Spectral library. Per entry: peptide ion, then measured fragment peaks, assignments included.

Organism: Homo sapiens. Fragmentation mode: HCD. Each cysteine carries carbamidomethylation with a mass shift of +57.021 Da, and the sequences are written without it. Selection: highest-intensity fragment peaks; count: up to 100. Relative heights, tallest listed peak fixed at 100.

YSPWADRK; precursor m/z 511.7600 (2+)
> 112.088 : 1 immonium R-NH3
> 119.050 : 2
> 125.072 : 13
> 129.103 : 5 y1-H2O
> 130.066 : 2
> 130.088 : 1 y1-NH3
> 132.082 : 1
> 136.077 : 30 immonium Y
> 147.114 : 2 y1
> 157.098 : 4 int SP-CO
> 159.093 : 7 immonium W
> 167.082 : 2 int SP-H2O
> 175.088 : 3
> 175.120 : 12
> 178.088 : 20
> 185.094 : 2 int SP
> 187.088 : 1
> 188.072 : 1
> 195.078 : 1
> 205.098 : 1
> 223.109 : 35 a2
> 251.104 : 10 b2
> 256.146 : 25 int PW-CO
> 284.141 : 26 int PW
> 285.205 : 1 y2-H2O
> 286.190 : 2 y2-NH3
> 290.147 : 3
> 303.216 : 25 y2
> 313.658 : 1
> 322.663 : 20
> 329.671 : 4 y5-NH3²⁺
> 338.185 : 8 y5²⁺
> 343.174 : 3 int ADR
> 355.179 : 3 int PWA
> 361.185 : 19
> 371.176 : 1 int SPW
> 373.154 : 2 int WAD
> 377.706 : 7 y6-H2O²⁺
> 385.240 : 1
> 386.711 : 100 y6²⁺
> 418.244 : 8 y3
> 421.221 : 2 y7-H2O²⁺
> 430.228 : 12 y7²⁺
> 435.222 : 2
> 470.207 : 8 int PWAD
> 471.271 : 6 y4-H2O
> 472.262 : 2
> 489.281 : 73 y4
> 502.754 : 2 precursor-H2O²⁺
> 529.255 : 3 int WADR
> 530.251 : 1
> 547.266 : 21
> 586.329 : 3
> 626.310 : 4 int PWADR
> 627.304 : 2
> 644.319 : 23
> 657.351 : 6 y5-H2O
> 658.342 : 4 y5-NH3
> 667.861 : 1
> 675.362 : 64 y5
> 685.345 : 1
> 731.355 : 2
> 754.406 : 3 y6-H2O
> 755.396 : 3 y6-NH3
> 772.415 : 44 y6
> 859.446 : 4 y7
> 869.432 : 2
Match confidence: firm